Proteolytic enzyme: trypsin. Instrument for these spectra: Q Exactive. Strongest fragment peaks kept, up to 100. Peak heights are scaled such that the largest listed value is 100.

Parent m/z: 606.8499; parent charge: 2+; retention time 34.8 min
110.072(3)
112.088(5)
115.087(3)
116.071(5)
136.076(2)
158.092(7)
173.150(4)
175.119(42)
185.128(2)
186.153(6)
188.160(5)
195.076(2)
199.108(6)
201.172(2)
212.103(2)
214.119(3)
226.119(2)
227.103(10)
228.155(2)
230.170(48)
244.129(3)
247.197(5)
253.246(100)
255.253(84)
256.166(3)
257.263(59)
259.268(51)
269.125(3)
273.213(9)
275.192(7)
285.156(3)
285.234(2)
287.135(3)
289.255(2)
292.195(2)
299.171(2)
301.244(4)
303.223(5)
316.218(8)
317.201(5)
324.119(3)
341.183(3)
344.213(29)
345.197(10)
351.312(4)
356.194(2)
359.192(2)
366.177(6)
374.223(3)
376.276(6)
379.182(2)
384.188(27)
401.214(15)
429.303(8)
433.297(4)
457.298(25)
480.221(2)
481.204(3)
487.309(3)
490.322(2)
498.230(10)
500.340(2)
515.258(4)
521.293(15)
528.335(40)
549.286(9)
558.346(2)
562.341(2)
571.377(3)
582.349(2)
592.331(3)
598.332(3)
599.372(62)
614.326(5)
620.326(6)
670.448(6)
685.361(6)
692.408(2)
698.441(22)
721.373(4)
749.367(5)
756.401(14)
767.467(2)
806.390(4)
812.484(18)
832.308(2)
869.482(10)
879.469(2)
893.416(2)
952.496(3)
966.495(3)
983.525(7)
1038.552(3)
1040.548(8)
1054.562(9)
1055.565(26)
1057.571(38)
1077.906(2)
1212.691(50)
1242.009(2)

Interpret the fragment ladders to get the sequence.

Converting the precursor at m/z 606.8499 (2+) to neutral mass gives 1211.685 Da.

y series, read from the C-terminus, starting from water plus a proton (19.018):
y1 175.119: +156.101 = R
y3 401.214: +226.095 = maybe E + P; order not shown
y4 515.258: +114.044 = N
y5 614.326: +99.068 = V
y6 685.361: +71.035 = A
y7 756.401: +71.040 = A
y8 869.482: +113.081 = L/I
Intact peptide (MH+) less the final y ion: 343.21 = N with the terminal +229.16

b-ion series, N-terminus onward, starting at 1.007 (a proton):
b1 344.213: +343.206 = N with the terminal +229.16
b2 457.298: +113.085 = L/I
b3 528.335: +71.037 = A
b4 599.372: +71.037 = A
b5 698.441: +99.069 = V
b6 812.484: +114.043 = N
Gap from the last b ion to MH+ - H2O: 382.20 = unidentified residues

Putting the steps together: [+229.1629]-NLAAVN<gap 226.095>R. This is not a full sequence. Leu and Ile weigh the same, so both are written L.

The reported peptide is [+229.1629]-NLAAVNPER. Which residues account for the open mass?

226.095: PE, 226.095 by calculation
Peptide mass: 1211.683 Da (calculated).

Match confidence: near certain
What each peak is:
- 112.088: Imm-R-17
- 158.092: y1-17
- 175.119: y1
- 230.170: intact tag
- 256.166: int. LAA
- 285.156: int. AVN
- 287.135: y2-17
- 316.218: a1
- 344.213: b1
- 356.194: int. AAVN
- 384.188: y3-17
- 401.214: y3
- 429.303: a2
- 457.298: b2
- 498.230: y4-17
- 500.340: a3
- 515.258: y4
- 528.335: b3
- 571.377: a4
- 582.349: b4-17
- 598.332: precursor-17^2
- 599.372: b4
- 614.326: y5
- 670.448: a5
- 685.361: y6
- 698.441: b5
- 756.401: y7
- 812.484: b6
- 869.482: y8
- 1212.691: precursor